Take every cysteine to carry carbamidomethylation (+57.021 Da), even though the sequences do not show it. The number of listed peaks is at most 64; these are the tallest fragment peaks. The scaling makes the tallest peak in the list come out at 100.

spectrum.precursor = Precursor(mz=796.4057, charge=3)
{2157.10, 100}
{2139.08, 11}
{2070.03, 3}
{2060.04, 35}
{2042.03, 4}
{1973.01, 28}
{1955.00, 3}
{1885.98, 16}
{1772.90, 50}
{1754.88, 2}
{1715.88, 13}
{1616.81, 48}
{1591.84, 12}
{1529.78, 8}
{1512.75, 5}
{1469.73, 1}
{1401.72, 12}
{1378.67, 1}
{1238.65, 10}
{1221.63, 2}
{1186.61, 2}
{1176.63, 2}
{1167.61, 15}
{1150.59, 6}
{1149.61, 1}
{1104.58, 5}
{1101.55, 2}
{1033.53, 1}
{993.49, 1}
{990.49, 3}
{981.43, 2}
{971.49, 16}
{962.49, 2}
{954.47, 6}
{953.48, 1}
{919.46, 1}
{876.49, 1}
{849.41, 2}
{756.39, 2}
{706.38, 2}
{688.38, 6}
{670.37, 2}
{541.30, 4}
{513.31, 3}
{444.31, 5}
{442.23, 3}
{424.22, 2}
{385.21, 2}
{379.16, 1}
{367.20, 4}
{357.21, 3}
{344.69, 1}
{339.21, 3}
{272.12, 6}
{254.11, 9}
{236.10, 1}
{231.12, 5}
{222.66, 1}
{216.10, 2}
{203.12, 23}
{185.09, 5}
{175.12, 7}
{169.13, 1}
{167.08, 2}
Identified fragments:
175.12 → y1 +R
444.31 → y3 +LR
222.66 → y3++
688.38 → y5 +ED
344.69 → y5++
971.49 → y8 +PAD
1167.61 → y10 +PV
1238.65 → y11 +A
1401.72 → y12 +Y
1529.78 → y13 +Q
1616.81 → y14 +S
1715.88 → y15 +V
1772.90 → y16 +G
1885.98 → y17 +L
1973.01 → y18 +S
2060.04 → y19 +S
2157.10 → y20 +P
231.12 → b2 +MV
670.37 → y5-H2O
953.48 → y8-H2O
954.47 → y8-NH3
1149.61 → y10-H2O
1150.59 → y10-NH3
1221.63 → y11-NH3
1512.75 → y13-NH3
756.39 → y13-H2O++
1754.88 → y16-H2O
1955.00 → y18-H2O
2042.03 → y19-H2O
2139.08 → y20-H2O
203.12 → a2
167.08 → internal-PS-H2O
185.09 → internal-PS
216.10 → internal-SQ
254.11 → internal-PSS-H2O
272.12 → internal-PSS
357.21 → internal-SLGV
379.16 → internal-SQY
385.21 → internal-PSSL
442.23 → internal-PSSLG
541.30 → internal-PSSLGV
Candidate: MVPSSLGVSQYAPVPADEDLRR
Assignment confidence: very high, 99%
Modified residues: none
Calculated mass: 2386.1951 Da
Intensity explained: 89%
Bonds covered: 15 of 21
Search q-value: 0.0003
Protein match: Thiamine pyrophosphate-containing protein YdaP (ydaP, A0ABY3YWH3)
Position in protein: 179-200
Taxon: Streptomyces rimosus
Precursor neutral mass: 2386.195 Da
Order not fixed by the main ion series: M1-V2, P13-V14, P15-D17, E18-D19, L20-R21

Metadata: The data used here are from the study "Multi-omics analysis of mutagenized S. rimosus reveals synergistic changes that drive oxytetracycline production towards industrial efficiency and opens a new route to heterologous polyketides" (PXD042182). Sampled organism(s): Streptomyces rimosus subsp. rimosus. Sample conditions: material: cells. Proteolysis: trypsin. Instrument for these spectra: Q Exactive HF. Processing: isotope clusters collapsed and converted to charge 1; other peaks left as measured.